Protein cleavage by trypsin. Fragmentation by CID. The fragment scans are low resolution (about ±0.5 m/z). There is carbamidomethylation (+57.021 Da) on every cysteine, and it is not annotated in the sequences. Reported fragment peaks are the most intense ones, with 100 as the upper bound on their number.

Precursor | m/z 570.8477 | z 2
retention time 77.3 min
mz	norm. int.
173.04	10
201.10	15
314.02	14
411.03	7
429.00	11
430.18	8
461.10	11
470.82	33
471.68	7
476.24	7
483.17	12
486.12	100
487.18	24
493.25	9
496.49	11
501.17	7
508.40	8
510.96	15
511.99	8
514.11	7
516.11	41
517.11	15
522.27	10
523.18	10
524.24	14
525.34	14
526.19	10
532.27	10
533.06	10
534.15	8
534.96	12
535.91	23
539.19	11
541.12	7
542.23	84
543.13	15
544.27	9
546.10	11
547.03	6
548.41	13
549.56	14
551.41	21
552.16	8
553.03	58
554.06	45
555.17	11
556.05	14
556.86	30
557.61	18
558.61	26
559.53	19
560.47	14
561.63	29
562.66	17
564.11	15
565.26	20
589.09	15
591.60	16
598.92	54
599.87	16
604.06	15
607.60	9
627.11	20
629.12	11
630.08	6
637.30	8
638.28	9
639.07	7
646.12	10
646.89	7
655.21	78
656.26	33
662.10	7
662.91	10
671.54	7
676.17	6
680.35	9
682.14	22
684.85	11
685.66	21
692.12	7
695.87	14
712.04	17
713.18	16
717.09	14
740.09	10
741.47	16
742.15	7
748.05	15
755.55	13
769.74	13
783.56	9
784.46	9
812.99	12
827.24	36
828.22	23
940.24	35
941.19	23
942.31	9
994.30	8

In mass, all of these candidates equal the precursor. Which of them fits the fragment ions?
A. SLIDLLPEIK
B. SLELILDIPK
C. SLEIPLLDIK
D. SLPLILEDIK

Option A, SLIDLLPEIK. b and y ions matched: 12 for A, 6 for B, 4 for C and 7 for D.

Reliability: 99%
Fragment matches:
486.12  y4
542.23  b5
655.21  b6
598.92  y5
827.24  y7
940.24  y8
656.26  b6 isotope
470.82  y8 2+
561.63  precursor-H2O 2+
487.18  y4 isotope
941.19  y8 isotope
828.22  y7 isotope
599.87  y5 isotope
201.10  b2
543.13  b5 isotope
314.02  b3
429.00  b4
173.04  a2
994.30  b9
637.30  b6-H2O
514.11  a5
411.03  b4-H2O